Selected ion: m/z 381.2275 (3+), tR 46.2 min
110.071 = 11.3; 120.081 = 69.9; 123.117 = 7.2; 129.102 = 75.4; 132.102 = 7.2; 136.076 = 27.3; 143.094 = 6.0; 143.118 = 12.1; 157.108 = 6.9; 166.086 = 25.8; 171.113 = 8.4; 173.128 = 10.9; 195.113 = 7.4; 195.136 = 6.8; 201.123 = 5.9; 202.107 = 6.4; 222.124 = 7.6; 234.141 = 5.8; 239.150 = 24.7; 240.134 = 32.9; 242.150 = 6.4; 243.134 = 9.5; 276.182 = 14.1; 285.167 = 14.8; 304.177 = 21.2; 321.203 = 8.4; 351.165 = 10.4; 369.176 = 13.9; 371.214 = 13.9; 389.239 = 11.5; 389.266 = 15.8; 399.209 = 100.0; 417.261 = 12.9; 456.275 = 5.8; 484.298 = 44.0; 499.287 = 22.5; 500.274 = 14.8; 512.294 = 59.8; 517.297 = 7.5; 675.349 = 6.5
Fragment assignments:
- y1 +L, 132.102
- y3 +KE, 389.239
- y4 +Q, 517.297
- b2 +RQ, 285.167
- b3 +N, 399.209
- b4 +L, 512.294
- y2-H2O, 243.134
- y4-H2O, 499.287
- y4-NH3, 500.274
- a3, 371.214
- a4, 484.298
Best match: RQNLIQKEL (secure, 99%)
Modified residues: none
Mass error: -0.7 ppm
Share of listed intensity explained: 39%
Bonds covered: 6 of 8
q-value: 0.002
Measured neutral mass: 1140.661 Da
Residues whose order the peaks leave open: R1-Q2, K7-E8

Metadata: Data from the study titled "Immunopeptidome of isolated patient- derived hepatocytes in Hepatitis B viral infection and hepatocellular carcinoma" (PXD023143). Sample origin: Homo sapiens. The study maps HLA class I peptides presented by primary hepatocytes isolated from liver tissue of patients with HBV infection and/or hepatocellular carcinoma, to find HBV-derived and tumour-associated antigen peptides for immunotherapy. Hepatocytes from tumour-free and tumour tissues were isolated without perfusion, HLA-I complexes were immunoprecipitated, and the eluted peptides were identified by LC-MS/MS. The sample: extract: HLA-I bound peptides (immunoprecipitation). Keep in mind that nobody digested this sample with a protease before measuring it. The peptide ions were fragmented by HCD; the mass spectrometer was Orbitrap Fusion Lumos.